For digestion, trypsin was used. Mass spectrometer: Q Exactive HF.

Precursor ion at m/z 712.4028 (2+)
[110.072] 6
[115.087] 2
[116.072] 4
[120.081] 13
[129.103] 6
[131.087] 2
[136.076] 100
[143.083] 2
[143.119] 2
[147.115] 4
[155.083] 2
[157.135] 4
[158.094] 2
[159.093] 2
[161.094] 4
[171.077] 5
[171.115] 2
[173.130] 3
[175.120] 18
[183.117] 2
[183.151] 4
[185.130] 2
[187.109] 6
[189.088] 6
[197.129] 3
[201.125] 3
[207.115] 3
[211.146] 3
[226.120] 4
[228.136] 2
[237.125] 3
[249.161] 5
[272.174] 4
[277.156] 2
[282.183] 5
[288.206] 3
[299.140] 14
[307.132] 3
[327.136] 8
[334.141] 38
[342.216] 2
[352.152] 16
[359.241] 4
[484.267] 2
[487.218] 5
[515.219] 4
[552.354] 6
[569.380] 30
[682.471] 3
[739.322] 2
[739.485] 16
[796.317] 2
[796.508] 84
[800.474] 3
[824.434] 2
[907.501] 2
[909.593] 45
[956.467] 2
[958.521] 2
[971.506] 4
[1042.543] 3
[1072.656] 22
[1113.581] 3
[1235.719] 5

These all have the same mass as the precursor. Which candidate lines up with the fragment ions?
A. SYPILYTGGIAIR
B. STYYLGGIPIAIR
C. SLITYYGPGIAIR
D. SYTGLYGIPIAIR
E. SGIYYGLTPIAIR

B, i.e. STYYLGGIPIAIR.

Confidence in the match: high
Fragment annotation:
ion	m/z
y1	175.120
y2	288.206
y3	359.241
y5	569.380
y6	682.471
y7	739.485
y8	796.508
y9	909.593
y10	1072.656
y11	1235.719
b2	189.088
b3	352.152
b4	515.219
y1-17	158.094
y3-17	342.216
y5-17	552.354
b2-18	171.077
b3-18	334.141
a2	161.094
a4	487.218
LG-28 internal	143.119
IA-28 internal	157.135
LG internal	171.115
IP-28 internal	183.151
IA internal	185.130
IP internal	211.146
LGG internal	228.136
YL-28 internal	249.161
YL internal	277.156
PIA internal	282.183
YY-28 internal	299.140
YY internal	327.136
Imm-Y	136.076